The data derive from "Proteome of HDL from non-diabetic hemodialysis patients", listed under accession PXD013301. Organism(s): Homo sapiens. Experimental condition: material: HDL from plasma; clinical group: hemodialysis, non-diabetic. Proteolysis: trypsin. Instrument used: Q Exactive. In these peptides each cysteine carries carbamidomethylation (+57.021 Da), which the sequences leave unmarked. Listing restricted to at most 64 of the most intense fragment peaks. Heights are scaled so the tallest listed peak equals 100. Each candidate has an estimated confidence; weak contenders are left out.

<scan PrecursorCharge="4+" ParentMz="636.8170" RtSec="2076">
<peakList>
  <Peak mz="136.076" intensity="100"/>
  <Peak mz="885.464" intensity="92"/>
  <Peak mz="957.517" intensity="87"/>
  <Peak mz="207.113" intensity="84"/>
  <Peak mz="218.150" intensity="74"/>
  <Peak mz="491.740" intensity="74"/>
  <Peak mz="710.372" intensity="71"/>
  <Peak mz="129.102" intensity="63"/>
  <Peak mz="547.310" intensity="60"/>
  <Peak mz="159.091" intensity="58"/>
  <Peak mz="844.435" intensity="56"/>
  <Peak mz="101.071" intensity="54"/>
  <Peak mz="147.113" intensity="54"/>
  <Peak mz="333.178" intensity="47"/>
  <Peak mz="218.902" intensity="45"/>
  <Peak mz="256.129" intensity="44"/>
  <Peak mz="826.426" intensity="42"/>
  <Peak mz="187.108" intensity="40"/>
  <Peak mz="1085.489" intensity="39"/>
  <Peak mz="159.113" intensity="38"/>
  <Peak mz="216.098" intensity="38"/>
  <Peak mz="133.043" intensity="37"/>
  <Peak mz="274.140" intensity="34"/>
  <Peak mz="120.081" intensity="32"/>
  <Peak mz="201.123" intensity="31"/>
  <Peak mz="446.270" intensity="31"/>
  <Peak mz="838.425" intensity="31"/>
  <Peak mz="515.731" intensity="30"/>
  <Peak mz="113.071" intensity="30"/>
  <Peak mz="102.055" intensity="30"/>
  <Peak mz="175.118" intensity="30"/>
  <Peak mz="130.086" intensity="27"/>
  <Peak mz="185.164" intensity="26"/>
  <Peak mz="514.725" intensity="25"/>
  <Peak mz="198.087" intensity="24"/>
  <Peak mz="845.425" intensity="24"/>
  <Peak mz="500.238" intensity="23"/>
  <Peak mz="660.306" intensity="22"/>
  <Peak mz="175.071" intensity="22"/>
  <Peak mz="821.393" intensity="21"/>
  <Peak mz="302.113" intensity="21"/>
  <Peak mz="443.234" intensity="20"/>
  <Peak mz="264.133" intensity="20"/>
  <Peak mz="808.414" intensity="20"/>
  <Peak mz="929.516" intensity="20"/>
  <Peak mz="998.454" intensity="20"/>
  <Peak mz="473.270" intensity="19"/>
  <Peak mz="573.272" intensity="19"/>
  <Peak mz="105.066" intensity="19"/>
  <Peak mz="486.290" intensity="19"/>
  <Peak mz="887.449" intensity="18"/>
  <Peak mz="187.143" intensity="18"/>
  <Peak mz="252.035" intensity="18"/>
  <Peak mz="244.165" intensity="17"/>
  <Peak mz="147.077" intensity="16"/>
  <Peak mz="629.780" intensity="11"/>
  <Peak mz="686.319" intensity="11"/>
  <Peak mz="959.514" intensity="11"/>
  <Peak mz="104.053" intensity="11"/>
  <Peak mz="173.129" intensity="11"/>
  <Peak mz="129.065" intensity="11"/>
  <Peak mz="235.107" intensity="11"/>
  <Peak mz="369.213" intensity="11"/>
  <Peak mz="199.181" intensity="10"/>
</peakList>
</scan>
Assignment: GMTRPLSTLISSSQSCQYTLDAK
Conf.: probable
Modified residues: only the fixed ones; Calculated mass: 2543.2360 Da; Precursor error: +1.1 ppm; Intensity explained: 42%; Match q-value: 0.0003; Taxon: Homo sapiens; Measured neutral mass: 2543.239 Da
Identified fragments: Imm-Q (101.071) | Imm-M (104.053) | y1-H2O (129.102) | y1-NH3 (130.086) | Imm-C(cam) (133.043) | Imm-Y (136.076) | y1 (147.113) | y2-NH3 (201.123) | y2 (218.150) | y3 (333.178) | y5 (547.310) | y6 (710.372) | b8-H2O (826.426) | y7 (838.425) | b8 (844.435) | b9 (957.517) | y8 (998.454) | y9 (1085.489)